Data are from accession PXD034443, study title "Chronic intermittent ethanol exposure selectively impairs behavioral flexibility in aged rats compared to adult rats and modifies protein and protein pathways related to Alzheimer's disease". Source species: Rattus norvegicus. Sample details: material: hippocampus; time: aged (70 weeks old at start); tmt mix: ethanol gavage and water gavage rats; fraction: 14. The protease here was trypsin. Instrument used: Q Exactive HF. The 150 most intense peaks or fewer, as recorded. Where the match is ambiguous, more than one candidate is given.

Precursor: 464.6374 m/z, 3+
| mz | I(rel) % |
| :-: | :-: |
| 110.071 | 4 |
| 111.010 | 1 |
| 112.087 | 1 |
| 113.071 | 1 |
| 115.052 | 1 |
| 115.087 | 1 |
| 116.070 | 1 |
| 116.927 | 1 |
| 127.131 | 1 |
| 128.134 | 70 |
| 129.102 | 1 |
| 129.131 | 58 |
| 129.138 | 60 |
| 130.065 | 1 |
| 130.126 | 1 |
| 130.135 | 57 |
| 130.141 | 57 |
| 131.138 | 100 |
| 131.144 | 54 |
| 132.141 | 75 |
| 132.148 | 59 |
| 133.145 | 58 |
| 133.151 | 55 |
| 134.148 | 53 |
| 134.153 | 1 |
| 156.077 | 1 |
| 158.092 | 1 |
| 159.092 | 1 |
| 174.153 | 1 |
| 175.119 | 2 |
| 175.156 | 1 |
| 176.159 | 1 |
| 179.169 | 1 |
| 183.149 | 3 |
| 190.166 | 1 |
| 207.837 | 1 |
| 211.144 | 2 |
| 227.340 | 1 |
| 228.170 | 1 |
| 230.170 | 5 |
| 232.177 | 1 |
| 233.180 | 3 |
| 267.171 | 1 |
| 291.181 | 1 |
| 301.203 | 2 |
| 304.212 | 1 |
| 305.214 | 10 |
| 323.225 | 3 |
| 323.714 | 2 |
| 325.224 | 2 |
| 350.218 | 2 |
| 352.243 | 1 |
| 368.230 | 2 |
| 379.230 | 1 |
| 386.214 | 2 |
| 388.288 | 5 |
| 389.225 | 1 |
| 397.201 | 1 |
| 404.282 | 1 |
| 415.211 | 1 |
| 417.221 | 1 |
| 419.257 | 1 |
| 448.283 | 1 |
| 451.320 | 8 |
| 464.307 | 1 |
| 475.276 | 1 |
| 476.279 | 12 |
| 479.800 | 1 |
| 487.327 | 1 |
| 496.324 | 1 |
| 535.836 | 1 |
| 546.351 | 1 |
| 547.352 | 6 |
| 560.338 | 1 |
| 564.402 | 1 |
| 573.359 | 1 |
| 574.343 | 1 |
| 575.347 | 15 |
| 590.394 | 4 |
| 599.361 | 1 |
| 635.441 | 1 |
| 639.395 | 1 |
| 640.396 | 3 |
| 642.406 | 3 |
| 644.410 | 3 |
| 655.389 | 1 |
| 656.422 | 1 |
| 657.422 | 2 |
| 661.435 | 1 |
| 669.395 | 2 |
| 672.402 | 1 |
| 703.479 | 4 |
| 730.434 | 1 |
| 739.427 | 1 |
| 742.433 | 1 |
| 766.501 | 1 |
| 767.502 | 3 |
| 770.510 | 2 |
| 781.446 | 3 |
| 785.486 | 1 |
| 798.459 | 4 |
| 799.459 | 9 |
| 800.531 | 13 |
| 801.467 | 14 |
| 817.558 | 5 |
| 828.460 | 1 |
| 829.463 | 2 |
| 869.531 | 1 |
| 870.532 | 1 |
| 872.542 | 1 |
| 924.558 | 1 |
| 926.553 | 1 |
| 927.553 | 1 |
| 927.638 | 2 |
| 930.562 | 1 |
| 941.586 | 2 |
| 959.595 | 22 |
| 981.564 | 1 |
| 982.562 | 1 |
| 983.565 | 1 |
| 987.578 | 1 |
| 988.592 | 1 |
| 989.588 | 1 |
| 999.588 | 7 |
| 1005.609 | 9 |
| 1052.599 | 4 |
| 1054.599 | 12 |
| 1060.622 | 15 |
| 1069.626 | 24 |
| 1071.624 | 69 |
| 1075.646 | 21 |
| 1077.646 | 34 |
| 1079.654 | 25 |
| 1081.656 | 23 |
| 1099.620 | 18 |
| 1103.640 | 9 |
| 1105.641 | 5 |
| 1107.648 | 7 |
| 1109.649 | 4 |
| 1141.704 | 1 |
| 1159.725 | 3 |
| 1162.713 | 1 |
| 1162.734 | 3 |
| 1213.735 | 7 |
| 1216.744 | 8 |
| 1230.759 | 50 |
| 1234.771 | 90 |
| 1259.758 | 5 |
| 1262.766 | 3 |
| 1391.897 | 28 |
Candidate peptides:
1. (tmtpro)-GGGVPLRK(tmtpro) (probable, 90%)
PTMs: a TMTpro tag on the N-terminus and a TMTpro tag on K8; Elemental formula: C50[13C]14H112N14[15N]4O15; Monoisotopic mass: 1390.8906 Da; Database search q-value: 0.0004; Neutral mass: 1390.890 Da; Residues whose order the peaks leave open: G1-G2
Interpreted peaks: y1 451.320 | y2^2 304.212 | y4 817.558 | y6^2 487.327 | y6^3 325.224 | b2 419.257 | b3 476.279 | b4 575.347 | b5 672.402 | b6 785.486 | b7 941.586 | y2-NH3 590.394 | y3-NH3 703.479 | y3-NH3^2 352.243 | y4-NH3 800.531 | b7-NH3 924.558 | a3 448.283 | a4 547.352 | a5 644.410 | precursor 1391.897 | imm R-NH3 112.087 | whole tag 305.214 | reporter 127.131 | reporter 128.134 | reporter 129.131 | reporter 129.138 | reporter 130.135 | reporter 130.141 | reporter 131.138 | reporter 131.144 | reporter 132.141 | reporter 132.148 | reporter 133.145 | reporter 133.151 | reporter 134.148 | reporter 134.153